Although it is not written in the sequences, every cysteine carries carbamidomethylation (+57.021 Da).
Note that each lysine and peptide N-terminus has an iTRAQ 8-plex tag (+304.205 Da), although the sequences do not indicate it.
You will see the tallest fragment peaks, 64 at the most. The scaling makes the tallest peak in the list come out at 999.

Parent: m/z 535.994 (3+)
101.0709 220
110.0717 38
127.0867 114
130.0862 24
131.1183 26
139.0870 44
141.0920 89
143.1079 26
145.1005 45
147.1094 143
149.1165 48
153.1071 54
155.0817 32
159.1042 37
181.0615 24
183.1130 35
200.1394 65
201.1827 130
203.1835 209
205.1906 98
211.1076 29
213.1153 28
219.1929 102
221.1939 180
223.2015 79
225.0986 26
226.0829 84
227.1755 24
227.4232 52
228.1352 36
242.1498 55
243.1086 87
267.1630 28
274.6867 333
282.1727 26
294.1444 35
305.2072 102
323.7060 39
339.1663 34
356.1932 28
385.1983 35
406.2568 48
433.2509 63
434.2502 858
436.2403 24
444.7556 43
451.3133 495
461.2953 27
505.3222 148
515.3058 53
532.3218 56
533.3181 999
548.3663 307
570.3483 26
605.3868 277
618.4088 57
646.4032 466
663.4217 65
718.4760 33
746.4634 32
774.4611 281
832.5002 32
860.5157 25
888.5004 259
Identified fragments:
* 451.3133 = y1 +K
* 548.3663 = y2 +P
* 274.6867 = y2++
* 605.3868 = y3 +G
* 718.4760 = y4 +L
* 434.2502 = b1 +E
* 533.3181 = b2 +V
* 646.4032 = b3 +L
* 774.4611 = b4 +Q
* 888.5004 = b5 +N
* 515.3058 = b2-H2O
* 406.2568 = a1
* 505.3222 = a2
* 618.4088 = a3
* 746.4634 = a4
* 127.0867 = int GP-CO
* 155.0817 = int GP
* 242.1498 = int LQ
* 243.1086 = int QN
* 101.0709 = imm. Q
* 305.2072 = intact tag
Proposed peptide: EVLQNLGPK
Confidence: high, 99%
Alternatives: none
Modified residues: only the fixed ones
Formula: C58[13C]14H124N18[15N]2O20
Calculated mass: 1604.9711 Da
Bond coverage: 8 of 8
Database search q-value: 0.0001

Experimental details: The sample is from Capra hircus. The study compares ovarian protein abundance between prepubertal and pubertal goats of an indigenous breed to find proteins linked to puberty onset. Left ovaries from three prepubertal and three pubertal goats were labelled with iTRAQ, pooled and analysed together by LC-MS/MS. The sample: strain: Anhui white goat; material: ovary; itraq mix: prepubertal and pubertal ovaries. The proteins had been digested by trypsin. The data come from Q Exactive HF.